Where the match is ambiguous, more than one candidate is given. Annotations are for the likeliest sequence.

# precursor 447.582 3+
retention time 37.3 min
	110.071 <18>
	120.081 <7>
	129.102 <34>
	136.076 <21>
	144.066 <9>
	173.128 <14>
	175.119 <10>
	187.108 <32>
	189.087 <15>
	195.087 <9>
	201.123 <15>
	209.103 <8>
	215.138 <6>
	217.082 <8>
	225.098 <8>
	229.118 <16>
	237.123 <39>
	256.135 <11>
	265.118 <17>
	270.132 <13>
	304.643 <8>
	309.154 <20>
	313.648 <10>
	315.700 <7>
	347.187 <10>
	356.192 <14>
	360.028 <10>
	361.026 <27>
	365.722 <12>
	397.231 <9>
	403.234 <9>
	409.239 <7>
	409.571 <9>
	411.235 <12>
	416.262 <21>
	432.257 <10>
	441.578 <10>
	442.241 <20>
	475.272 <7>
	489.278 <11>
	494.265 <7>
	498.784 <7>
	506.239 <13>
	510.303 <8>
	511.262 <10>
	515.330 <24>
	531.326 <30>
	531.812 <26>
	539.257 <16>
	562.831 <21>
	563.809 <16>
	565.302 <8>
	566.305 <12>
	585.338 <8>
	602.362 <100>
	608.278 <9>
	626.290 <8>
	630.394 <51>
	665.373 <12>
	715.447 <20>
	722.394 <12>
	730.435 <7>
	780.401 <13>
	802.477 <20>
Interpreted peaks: y3 +QRL = 416.26 | y4 +V = 515.33 | y5 +S = 602.36 | y6 +L = 715.45 | y7 +S = 802.48 | y9²⁺ +GH = 498.78 | y10²⁺ +K = 562.83 | y11³⁺ +T = 409.24 | b2 +DT = 217.08 | b5 +KGH = 539.26 | b5²⁺ = 270.13 | b6 +S = 626.29 | b6²⁺ = 313.65 | y5-NH3 = 585.34 | b6-H2O = 608.28 | b6-H2O²⁺ = 304.64 | a2 = 189.09 | a5 = 511.26 | precursor-H2O³⁺ = 441.58 | imm. H = 110.07 | y11³⁺+i = 409.57
Putative peptide: DTKGHSLSVQRL
Posterior probability: 0.99
Modified residues: none; Chemical formula: C56H97N19O19; Calculated mass: 1339.7208 Da; Share of listed intensity explained: 36%; Protein: Protein mono-ADP-ribosyltransferase PARP14 (PARP14, Q460N5); Location: 1587-1598; Species: Homo sapiens; Observed mass: 1339.724 Da

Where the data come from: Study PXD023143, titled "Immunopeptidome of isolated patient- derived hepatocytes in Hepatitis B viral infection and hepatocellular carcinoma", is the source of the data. Derived from Homo sapiens. Sample conditions: extract: HLA-I bound peptides (immunoprecipitation). These are peptides measured without any protease digest. Precursors were fragmented using HCD; instrument: Orbitrap Fusion Lumos.